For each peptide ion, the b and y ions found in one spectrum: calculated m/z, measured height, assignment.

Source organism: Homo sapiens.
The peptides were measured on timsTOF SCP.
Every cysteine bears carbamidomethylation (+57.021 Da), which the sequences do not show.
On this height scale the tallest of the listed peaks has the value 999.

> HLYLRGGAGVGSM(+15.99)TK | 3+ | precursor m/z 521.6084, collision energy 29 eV
m/z 248.160 intensidad 311 = y2
m/z 251.150 intensidad 344 = b2
m/z 412.203 intensidad 236 = y9++
m/z 414.214 intensidad 575 = b3
m/z 434.743 intensidad 542 = b8++
m/z 482.228 intensidad 999 = y4
m/z 512.788 intensidad 424 = b10++
m/z 527.298 intensidad 317 = b4
m/z 539.249 intensidad 451 = y5
m/z 541.299 intensidad 548 = b11++
m/z 575.306 intensidad 752 = y12++
m/z 584.815 intensidad 580 = b12++
m/z 656.838 intensidad 478 = y13++
m/z 658.332 intensidad 199 = b13++
m/z 695.339 intensidad 236 = y7
m/z 708.856 intensidad 822 = b14++
m/z 713.380 intensidad 784 = y14++
m/z 766.376 intensidad 242 = y8

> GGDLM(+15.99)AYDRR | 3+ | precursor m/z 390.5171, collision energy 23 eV
m/z 305.159 intensidad 421 = y4++
m/z 331.220 intensidad 288 = y2
m/z 340.677 intensidad 775 = y5++
m/z 414.195 intensidad 636 = y6++
m/z 446.247 intensidad 139 = y3
m/z 470.737 intensidad 354 = y7++
m/z 528.251 intensidad 999 = y8++
m/z 556.761 intensidad 281 = y9++
m/z 609.310 intensidad 421 = y4
m/z 680.347 intensidad 154 = y5
m/z 827.383 intensidad 164 = y6

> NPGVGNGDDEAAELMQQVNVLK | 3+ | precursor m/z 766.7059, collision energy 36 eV
m/z 359.265 intensidad 450 = y3
m/z 425.214 intensidad 600 = b5
m/z 473.308 intensidad 607 = y4
m/z 480.271 intensidad 352 = y8++
m/z 572.377 intensidad 437 = y5
m/z 596.279 intensidad 999 = b7
m/z 700.435 intensidad 842 = y6
m/z 711.306 intensidad 738 = b8
m/z 826.333 intensidad 359 = b9
m/z 828.494 intensidad 881 = y7
m/z 955.375 intensidad 372 = b10
m/z 959.534 intensidad 470 = y8
m/z 965.962 intensidad 235 = y18++
m/z 1026.412 intensidad 450 = b11
m/z 1072.618 intensidad 712 = y9
m/z 1097.449 intensidad 157 = b12
m/z 1226.492 intensidad 372 = b13
m/z 1339.576 intensidad 509 = b14
m/z 1343.735 intensidad 281 = y12

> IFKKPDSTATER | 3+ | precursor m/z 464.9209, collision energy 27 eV
m/z 261.160 intensidad 622 = b2
m/z 405.209 intensidad 679 = y3
m/z 476.246 intensidad 598 = y4
m/z 502.754 intensidad 999 = y9++
m/z 577.294 intensidad 254 = y5
m/z 640.336 intensidad 975 = y11++
m/z 664.326 intensidad 426 = y6
m/z 876.406 intensidad 598 = y8
m/z 917.509 intensidad 663 = b8
m/z 1004.501 intensidad 532 = y9

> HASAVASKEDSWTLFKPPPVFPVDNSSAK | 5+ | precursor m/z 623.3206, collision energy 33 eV
m/z 367.172 intensidad 763 = b4
m/z 392.214 intensidad 608 = y4
m/z 409.206 intensidad 999 = y8++
m/z 441.227 intensidad 465 = b9++
m/z 466.241 intensidad 478 = b5
m/z 482.740 intensidad 149 = y9++
m/z 498.741 intensidad 720 = b10++
m/z 506.257 intensidad 546 = y5
m/z 537.278 intensidad 744 = b6
m/z 542.257 intensidad 385 = b11++
m/z 621.284 intensidad 596 = y6
m/z 685.820 intensidad 707 = b13++
m/z 720.352 intensidad 490 = y7
m/z 742.362 intensidad 682 = b14++
m/z 815.897 intensidad 620 = b15++
m/z 817.405 intensidad 583 = y8
m/z 879.944 intensidad 819 = b16++
m/z 881.448 intensidad 279 = b9
m/z 964.473 intensidad 279 = y9
m/z 1075.057 intensidad 310 = b20++

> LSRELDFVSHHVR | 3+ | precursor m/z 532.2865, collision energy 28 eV
m/z 318.172 intensidad 821 = y5++
m/z 357.693 intensidad 999 = b6++
m/z 367.706 intensidad 775 = y6++
m/z 411.246 intensidad 759 = y3
m/z 431.227 intensidad 821 = b7++
m/z 441.241 intensidad 953 = y7++
m/z 524.277 intensidad 953 = b9++
m/z 548.305 intensidad 728 = y4
m/z 592.807 intensidad 767 = b10++
m/z 599.351 intensidad 426 = b5
m/z 635.337 intensidad 395 = y5
m/z 714.378 intensidad 558 = b6
m/z 734.406 intensidad 736 = y6
m/z 861.446 intensidad 503 = b7

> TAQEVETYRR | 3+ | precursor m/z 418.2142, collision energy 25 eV
m/z 298.169 intensidad 341 = y4++
m/z 301.151 intensidad 232 = b3
m/z 331.220 intensidad 217 = y2
m/z 362.690 intensidad 304 = y5++
m/z 412.225 intensidad 334 = y6++
m/z 430.193 intensidad 128 = b4
m/z 476.746 intensidad 984 = y7++
m/z 494.283 intensidad 122 = y3
m/z 540.775 intensidad 999 = y8++
m/z 576.294 intensidad 708 = y9++
m/z 595.331 intensidad 248 = y4
m/z 724.374 intensidad 152 = y5
m/z 823.442 intensidad 261 = y6
m/z 952.485 intensidad 106 = y7

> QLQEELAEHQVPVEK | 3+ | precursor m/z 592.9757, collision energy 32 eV
m/z 276.155 intensidad 59 = y2
m/z 370.208 intensidad 339 = b3
m/z 375.224 intensidad 541 = y3
m/z 418.735 intensidad 458 = y7++
m/z 472.277 intensidad 886 = y4
m/z 571.345 intensidad 571 = y5
m/z 575.317 intensidad 749 = y10++
m/z 603.791 intensidad 904 = b10++
m/z 639.838 intensidad 660 = y11++
m/z 653.325 intensidad 535 = b11++
m/z 699.404 intensidad 482 = y6
m/z 704.359 intensidad 999 = y12++
m/z 741.378 intensidad 59 = b6
m/z 768.389 intensidad 820 = y13++
m/z 824.931 intensidad 743 = y14++
m/z 836.462 intensidad 482 = y7
m/z 965.505 intensidad 250 = y8
m/z 1036.542 intensidad 268 = y9
m/z 1149.626 intensidad 226 = y10